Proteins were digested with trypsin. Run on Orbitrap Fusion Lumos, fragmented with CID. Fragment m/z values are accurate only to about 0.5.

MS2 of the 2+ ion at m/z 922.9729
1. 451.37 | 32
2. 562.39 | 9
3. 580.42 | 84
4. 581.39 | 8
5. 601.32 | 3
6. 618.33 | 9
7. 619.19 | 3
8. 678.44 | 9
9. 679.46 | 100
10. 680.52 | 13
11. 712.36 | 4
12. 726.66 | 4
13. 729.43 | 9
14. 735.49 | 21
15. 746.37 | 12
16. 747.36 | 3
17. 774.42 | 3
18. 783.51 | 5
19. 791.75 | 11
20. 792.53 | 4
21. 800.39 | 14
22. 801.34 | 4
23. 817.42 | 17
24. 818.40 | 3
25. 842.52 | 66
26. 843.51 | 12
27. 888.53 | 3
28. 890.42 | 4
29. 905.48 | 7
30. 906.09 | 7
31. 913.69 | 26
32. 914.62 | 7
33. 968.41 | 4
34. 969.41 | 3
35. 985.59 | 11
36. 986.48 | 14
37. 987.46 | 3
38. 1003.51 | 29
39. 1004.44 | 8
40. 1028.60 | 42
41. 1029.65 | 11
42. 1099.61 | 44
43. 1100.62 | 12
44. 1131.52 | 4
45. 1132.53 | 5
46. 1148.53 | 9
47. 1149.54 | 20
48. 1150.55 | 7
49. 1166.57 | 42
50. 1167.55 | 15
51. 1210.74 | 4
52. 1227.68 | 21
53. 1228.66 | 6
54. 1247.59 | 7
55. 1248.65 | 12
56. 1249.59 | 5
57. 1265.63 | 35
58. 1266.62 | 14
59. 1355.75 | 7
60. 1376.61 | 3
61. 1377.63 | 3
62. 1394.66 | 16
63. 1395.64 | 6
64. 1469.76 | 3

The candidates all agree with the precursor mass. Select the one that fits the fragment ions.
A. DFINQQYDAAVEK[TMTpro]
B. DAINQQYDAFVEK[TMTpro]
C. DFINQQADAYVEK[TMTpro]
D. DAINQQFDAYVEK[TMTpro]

It's C: DFINQQADAYVEK[TMTpro]. Matched b and y ions stand at 15 for A, 6 for B, 20 for C and 11 for D.

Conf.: almost certain, 99%
Annotated peaks: 451.37 = y1, 562.39 = y2-18, 580.42 = y2, 581.39 = y2 iso1, 601.32 = b5-17, 618.33 = b5, 619.19 = b5 iso1, 678.44 = y9(2+), 679.46 = y3, 680.52 = y3 iso1, 729.43 = b6-17, 735.49 = y10(2+), 746.37 = b6, 747.36 = b6 iso1, 800.39 = b7-17, 801.34 = b7-17 iso1, 817.42 = b7, 818.40 = b7 iso1, 842.52 = y4, 843.51 = y4 iso1, 913.69 = y5, 914.62 = y5 iso1, 986.48 = b9-17, 987.46 = b9-17 iso1, 1003.51 = b9, 1004.44 = b9 iso1, 1028.60 = y6, 1029.65 = y6 iso1, 1099.61 = y7, 1100.62 = y7 iso1, 1148.53 = b10-18, 1149.54 = b10-17, 1150.55 = b10-17 iso1, 1166.57 = b10, 1167.55 = b10 iso1, 1210.74 = y8-17, 1227.68 = y8, 1228.66 = y8 iso1, 1247.59 = b11-18, 1248.65 = b11-17, 1249.59 = b11-17 iso1, 1265.63 = b11, 1266.62 = b11 iso1, 1355.75 = y9, 1376.61 = b12-18, 1377.63 = b12-17, 1394.66 = b12, 1395.64 = b12 iso1, 1469.76 = y10